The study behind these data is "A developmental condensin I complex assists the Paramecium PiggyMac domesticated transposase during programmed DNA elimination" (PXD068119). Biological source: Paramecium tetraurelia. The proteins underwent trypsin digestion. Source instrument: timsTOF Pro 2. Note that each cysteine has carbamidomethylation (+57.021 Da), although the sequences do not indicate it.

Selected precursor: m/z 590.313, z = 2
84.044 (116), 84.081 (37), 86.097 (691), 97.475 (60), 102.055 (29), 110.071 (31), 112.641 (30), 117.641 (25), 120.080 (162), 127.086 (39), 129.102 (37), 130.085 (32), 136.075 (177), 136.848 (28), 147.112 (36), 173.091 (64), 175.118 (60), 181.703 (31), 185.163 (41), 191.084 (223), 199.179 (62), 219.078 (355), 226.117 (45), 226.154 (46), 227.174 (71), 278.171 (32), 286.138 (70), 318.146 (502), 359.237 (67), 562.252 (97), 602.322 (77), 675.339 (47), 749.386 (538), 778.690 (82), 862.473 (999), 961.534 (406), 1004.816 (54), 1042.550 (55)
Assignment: M[+15.9949]AVIFQDALR
How sure: 0.99
Other possibilities: none found
Modifications: oxidation on M1
Intensity explained: 76%
Backbone bonds with an ion: 6 of 9
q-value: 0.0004
Precursor neutral mass: 1178.611 Da
Residues whose order the peaks leave open: M1-A2, Q6-D7, A8-L9
Explained peaks:
| m/z | ion |
|---|---|
| 862.473 | y7 |
| 86.097 | immonium L/I |
| 749.386 | y6 |
| 318.146 | b3 |
| 961.534 | y8 |
| 219.078 | b2 |
| 191.084 | a2 |
| 120.080 | immonium F |
| 84.044 | immonium Q-NH3 |
| 602.322 | y5 |
| 359.237 | y3 |
| 175.118 | y1 |